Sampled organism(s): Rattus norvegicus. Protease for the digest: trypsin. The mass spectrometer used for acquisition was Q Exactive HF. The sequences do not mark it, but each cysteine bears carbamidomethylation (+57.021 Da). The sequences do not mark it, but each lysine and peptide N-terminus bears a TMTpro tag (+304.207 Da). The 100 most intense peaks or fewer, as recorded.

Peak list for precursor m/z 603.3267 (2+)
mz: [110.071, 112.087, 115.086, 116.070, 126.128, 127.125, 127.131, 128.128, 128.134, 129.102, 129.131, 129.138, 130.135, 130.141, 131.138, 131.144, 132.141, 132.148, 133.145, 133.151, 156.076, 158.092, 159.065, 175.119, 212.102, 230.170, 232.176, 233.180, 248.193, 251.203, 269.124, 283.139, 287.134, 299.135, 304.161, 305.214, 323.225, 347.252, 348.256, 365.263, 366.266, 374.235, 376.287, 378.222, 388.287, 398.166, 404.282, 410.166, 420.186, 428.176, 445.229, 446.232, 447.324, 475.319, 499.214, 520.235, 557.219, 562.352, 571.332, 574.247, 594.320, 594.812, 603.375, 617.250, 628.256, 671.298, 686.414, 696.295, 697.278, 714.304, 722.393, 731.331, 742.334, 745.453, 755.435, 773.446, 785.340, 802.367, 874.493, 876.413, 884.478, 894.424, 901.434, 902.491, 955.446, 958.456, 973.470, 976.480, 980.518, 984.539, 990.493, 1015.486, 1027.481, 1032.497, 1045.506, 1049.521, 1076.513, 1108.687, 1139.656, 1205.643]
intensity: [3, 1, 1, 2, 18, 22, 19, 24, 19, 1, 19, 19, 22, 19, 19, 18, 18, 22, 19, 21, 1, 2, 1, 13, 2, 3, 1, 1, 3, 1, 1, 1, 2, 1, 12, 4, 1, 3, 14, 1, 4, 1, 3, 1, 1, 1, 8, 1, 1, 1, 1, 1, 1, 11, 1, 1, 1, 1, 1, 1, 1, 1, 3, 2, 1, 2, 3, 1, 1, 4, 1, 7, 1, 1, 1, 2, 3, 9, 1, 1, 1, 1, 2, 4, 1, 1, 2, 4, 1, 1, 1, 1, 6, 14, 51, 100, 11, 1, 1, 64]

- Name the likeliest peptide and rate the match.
  * VAPNSEER | almost certain

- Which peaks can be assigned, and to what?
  [(112.087, "imm R-NH3"), (126.128, "reporter ion"), (127.125, "reporter ion"), (127.131, "reporter ion"), (128.128, "reporter ion"), (128.134, "reporter ion"), (129.131, "reporter ion"), (129.138, "reporter ion"), (130.135, "reporter ion"), (130.141, "reporter ion"), (131.138, "reporter ion"), (131.144, "reporter ion"), (132.141, "reporter ion"), (132.148, "reporter ion"), (133.145, "reporter ion"), (133.151, "reporter ion"), (158.092, "y1-NH3"), (175.119, "y1"), (283.139, "int(APN)"), (287.134, "y2-NH3"), (299.135, "int(PNS)"), (304.161, "y2"), (305.214, "intact tag"), (376.287, "a1"), (404.282, "b1"), (428.176, "int(PNSE)"), (447.324, "a2"), (475.319, "b2"), (520.235, "y4"), (557.219, "int(PNSEE)"), (594.320, "p-H2O 2+"), (594.812, "p-NH3 2+"), (617.250, "y5-NH3"), (686.414, "b4"), (714.304, "y6-NH3"), (731.331, "y6"), (745.453, "a5"), (755.435, "b5-H2O"), (773.446, "b5"), (785.340, "y7-NH3"), (802.367, "y7"), (874.493, "a6"), (884.478, "b6-H2O"), (902.491, "b6"), (1205.643, "p")]

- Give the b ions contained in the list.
  b1, b2, b4, b5 and b6.

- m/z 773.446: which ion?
  m/z 773.446, ion b5, the first 5 residues (VAPNS), charge 1+.

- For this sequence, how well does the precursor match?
  The calculated value is m/z 603.3259, and the resulting error is +1.3 ppm.

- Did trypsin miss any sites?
  None.